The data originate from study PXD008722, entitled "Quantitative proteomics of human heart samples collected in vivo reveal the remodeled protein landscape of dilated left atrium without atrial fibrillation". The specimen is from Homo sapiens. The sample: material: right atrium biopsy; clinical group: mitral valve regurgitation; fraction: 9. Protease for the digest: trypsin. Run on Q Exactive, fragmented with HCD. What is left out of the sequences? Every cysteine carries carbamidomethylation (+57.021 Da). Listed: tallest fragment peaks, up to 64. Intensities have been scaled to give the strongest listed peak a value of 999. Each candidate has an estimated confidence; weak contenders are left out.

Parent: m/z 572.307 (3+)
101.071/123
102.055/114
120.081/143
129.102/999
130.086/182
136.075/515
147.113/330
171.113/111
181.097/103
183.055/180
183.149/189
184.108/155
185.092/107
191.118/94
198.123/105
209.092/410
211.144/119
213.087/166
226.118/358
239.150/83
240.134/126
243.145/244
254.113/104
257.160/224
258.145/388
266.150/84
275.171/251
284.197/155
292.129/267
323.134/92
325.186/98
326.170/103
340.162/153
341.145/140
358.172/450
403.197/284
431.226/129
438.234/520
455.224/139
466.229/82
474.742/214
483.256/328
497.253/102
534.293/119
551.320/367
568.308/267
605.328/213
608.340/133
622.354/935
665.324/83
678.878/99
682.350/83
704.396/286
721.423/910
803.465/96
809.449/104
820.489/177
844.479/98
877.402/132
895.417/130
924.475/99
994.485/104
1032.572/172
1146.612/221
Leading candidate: unknown
Measured neutral mass: 1713.899 Da